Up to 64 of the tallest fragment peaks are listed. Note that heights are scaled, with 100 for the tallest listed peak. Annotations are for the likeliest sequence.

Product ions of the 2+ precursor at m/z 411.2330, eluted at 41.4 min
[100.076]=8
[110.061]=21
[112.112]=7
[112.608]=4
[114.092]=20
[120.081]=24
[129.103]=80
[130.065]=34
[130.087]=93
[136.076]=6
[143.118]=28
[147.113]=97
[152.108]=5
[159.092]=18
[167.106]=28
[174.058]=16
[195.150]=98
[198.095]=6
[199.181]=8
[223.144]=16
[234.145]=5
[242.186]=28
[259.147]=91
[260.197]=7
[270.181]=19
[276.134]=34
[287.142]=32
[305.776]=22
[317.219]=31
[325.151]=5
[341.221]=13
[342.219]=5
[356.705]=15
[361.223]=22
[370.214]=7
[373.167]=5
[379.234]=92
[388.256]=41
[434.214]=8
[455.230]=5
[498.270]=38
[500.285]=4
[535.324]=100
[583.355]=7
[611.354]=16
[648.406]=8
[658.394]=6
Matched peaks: y1 147.113, y2 260.197, y3 317.219, y4 388.256, y5 535.324, y6 648.406, b1 174.058, b2 287.142, b3 434.214, y1-H2O 129.103, y1-NH3 130.087, y2-H2O 242.186, b2-CH4SO 223.144, b3-CH4SO 370.214, b5-CH4SO 498.270, b6-CH4SO 611.354, a2 259.147, precursor-CH4SO++ 379.234, internal FAG 276.134, immonium F 120.081
Call: [Delta:H(2)C(2)]-M[Oxidation]IFAGIK - 0.90
Modifications: an acetaldehyde adduct on the N-terminus and oxidation on M1; Intensity explained: 67%; Cleavages seen: 6 of 6; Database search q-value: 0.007; Observed mass: 820.451 Da; Stretches of unproven order: none

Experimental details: The origin of the sample is Homo sapiens. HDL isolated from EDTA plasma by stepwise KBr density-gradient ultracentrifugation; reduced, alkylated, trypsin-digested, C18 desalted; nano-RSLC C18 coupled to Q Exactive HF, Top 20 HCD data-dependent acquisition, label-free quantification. Proteolysis was carried out with trypsin.